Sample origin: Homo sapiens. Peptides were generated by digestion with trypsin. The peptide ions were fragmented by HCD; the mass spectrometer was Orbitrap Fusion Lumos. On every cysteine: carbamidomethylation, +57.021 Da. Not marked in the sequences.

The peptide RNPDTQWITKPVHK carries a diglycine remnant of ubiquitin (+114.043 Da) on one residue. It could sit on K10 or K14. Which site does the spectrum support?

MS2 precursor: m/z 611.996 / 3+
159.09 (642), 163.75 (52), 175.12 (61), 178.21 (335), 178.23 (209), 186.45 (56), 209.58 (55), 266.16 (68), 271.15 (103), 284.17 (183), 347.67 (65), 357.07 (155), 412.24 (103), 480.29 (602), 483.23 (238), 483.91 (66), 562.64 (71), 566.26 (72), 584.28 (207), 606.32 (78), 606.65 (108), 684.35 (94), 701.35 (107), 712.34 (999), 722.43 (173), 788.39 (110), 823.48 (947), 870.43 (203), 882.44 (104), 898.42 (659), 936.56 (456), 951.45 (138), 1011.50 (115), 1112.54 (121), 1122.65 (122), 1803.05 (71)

Putting the modification on K10 matches y2+ at 284.17 and y4+ at 480.29; putting it on K14 does not. The modification is placed on K10, which gives RNPDTQWITK[GG]PVHK.

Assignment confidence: 99%
Assigned peaks: W immonium = 159.09; y2-H2O+ = 266.16; b2+ = 271.15; y2+ = 284.17; b6-H2O++ = 347.67; y6++ = 412.24; y4+ = 480.29; b4+ = 483.23; b5-H2O+ = 566.26; b5+ = 584.28; prec-NH3+++ = 606.32; b6+ = 712.34; y5+ = 722.43; y6+ = 823.48; a7+ = 870.43; b7+ = 898.42; y7+ = 936.56; b8+ = 1011.50; b9+ = 1112.54; y8+ = 1122.65